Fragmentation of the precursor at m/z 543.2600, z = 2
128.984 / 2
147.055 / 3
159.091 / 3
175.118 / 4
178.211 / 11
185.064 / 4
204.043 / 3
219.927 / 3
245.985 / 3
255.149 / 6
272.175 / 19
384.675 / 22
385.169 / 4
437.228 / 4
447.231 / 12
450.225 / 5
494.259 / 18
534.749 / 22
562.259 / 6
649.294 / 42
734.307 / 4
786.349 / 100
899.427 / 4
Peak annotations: 786.349 y7 | 649.294 y6 | 384.675 y7-H2O++ | 534.749 precursor-NH3++ | 272.175 a2 | 447.231 y4 | 562.259 y5 | 450.225 y8++ | 437.228 b3 | 899.427 y8 | 175.118 y1 | 385.169 y7-NH3++ | 159.091 imm(W)
Suggested sequence: WLHSDGTNR, 99%
Matched intensity: 81% | Observed mass: 1084.505 Da

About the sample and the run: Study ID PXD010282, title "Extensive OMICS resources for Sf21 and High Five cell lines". The study's record names Spodoptera frugiperda and Trichoplusia ni. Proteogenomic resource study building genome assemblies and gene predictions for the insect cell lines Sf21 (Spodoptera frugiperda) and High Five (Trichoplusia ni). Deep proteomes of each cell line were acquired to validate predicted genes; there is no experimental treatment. Conditions of this sample: strain: High Five; material: cells; extract: tryptic peptides, high pH reversed-phase prefractionated; method: MaxQuant Andromeda peak list, HCD FTMS. Cleavage enzyme: trypsin. The peak lists were processed by MaxQuant, which moves fragments of known charge to their 1+ m/z.